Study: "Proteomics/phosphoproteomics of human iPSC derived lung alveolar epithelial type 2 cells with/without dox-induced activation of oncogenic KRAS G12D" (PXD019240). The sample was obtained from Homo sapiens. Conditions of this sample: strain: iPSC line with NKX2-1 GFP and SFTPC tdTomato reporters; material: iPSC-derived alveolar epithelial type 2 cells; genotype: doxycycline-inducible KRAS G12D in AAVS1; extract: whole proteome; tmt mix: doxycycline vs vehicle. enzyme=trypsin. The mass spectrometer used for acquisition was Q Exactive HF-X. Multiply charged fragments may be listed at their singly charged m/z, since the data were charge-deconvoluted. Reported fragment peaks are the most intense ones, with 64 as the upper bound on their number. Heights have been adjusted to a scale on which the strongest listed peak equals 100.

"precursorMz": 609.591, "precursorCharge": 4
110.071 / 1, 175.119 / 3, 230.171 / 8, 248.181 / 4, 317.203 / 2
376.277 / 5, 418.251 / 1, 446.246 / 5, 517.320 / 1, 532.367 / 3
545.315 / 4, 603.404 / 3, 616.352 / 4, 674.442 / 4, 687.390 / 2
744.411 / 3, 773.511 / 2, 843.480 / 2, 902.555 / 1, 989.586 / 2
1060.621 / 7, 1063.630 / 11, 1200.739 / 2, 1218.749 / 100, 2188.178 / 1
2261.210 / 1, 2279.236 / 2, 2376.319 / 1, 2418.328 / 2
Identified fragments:
175.119 → y1
230.171 → cleaved tag
418.251 → b2
446.246 → y3
2261.210 → b16
Potential peptides:
* [TMT6plex]-TSANQTQDIIMSK[TMT6plex]LDRR, probability 60%
Measured neutral mass: 2434.335 Da